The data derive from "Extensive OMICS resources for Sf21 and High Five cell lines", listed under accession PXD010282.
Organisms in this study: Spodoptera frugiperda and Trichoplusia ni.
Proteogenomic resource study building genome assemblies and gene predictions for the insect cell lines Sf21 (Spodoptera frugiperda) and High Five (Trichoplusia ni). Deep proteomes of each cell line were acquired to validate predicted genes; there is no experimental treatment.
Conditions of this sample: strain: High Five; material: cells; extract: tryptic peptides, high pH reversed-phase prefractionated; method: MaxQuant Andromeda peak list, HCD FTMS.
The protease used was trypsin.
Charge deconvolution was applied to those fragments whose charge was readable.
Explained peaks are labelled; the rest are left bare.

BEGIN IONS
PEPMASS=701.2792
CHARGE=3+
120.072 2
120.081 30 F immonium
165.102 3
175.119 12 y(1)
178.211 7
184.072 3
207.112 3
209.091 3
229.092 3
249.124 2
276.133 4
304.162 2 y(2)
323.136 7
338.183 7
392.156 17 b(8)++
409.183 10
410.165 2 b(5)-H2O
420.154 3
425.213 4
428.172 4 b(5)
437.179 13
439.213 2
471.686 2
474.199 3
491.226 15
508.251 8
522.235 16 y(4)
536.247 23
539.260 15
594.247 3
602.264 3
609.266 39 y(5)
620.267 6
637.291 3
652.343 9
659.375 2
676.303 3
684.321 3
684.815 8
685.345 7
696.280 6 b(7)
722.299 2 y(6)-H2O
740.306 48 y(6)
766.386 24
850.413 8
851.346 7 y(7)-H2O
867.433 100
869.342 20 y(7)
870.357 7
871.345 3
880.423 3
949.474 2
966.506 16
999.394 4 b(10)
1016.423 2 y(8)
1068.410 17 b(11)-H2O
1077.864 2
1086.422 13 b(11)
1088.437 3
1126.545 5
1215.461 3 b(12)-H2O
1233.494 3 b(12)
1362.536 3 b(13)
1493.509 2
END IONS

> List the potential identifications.
SGPEGHMSTDSFEMSSMER
Est. probability: 99%
Alternative assignments: none found

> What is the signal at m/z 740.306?
Ion y(6) is the peak at m/z 740.306: the last 6 residues (MSSMER), charge 1+.